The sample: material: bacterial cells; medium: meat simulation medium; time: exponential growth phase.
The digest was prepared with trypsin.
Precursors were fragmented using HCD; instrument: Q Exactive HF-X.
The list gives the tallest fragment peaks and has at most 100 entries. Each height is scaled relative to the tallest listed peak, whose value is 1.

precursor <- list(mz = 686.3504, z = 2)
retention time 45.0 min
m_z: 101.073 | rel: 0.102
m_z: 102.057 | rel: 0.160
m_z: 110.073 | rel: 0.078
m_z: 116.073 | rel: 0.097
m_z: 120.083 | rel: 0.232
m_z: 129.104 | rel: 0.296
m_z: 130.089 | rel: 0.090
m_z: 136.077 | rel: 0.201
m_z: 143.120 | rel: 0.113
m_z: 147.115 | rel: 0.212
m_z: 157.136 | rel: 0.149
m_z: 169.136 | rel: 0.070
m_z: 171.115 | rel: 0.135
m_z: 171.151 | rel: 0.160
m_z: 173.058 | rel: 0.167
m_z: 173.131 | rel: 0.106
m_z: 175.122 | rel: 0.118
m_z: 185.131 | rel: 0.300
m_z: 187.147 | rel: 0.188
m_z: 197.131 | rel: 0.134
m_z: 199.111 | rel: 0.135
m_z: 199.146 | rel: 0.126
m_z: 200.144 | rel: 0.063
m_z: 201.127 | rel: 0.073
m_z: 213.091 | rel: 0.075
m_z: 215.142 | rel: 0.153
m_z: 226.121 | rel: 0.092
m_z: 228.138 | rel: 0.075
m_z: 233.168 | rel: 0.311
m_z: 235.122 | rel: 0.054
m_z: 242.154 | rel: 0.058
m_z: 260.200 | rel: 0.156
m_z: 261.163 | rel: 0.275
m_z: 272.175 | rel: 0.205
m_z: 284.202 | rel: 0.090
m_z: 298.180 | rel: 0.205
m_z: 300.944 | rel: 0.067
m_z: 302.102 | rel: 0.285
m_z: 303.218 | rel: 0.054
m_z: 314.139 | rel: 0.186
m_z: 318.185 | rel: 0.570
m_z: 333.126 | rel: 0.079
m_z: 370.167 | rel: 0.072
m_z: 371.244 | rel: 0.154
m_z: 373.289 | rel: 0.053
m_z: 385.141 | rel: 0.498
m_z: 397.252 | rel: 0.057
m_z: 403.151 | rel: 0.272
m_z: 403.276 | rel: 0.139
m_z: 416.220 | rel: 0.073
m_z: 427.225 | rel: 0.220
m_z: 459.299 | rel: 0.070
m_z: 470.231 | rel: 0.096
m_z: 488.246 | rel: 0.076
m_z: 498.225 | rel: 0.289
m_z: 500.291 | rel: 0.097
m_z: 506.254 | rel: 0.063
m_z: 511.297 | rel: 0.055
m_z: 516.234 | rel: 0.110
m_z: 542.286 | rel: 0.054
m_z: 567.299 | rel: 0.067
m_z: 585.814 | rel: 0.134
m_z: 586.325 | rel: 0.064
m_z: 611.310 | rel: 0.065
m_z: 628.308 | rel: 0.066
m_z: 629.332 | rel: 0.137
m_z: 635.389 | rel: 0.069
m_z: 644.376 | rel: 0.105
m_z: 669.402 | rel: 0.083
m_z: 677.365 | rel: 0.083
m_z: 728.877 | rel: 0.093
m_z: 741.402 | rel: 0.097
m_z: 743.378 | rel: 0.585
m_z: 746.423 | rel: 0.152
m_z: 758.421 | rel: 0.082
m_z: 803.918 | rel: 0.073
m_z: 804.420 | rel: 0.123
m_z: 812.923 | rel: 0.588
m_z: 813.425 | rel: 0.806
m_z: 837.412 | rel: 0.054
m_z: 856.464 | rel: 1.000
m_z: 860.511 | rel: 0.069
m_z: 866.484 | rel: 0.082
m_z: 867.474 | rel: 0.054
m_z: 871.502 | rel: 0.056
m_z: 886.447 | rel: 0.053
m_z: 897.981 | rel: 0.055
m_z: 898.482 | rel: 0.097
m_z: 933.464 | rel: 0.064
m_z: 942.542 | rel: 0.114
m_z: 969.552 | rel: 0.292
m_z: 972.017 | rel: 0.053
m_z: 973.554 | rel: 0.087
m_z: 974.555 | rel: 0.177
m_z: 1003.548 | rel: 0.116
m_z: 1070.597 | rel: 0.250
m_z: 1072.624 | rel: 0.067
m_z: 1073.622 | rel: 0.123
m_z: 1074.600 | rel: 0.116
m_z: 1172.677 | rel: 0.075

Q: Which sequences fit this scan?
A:
* DGETIINEEVRP 0.99

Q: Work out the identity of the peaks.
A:
116.073 → y1
272.175 → y2
371.244 → y3
500.291 → y4
629.332 → y5
743.378 → y6
856.464 → y7
969.552 → y8
1070.597 → y9
173.058 → b2
302.102 → b3
403.151 → b4
516.234 → b5
385.141 → b4-H2O
498.225 → b5-H2O
611.310 → b6-H2O
102.057 → immonium E
Looks chimeric with: TPVVNIGATGNVVK (2+, m/z 684.90): y1 147.115, b2 199.111, b3 298.180, b4 397.252, y4 459.299, b5 511.297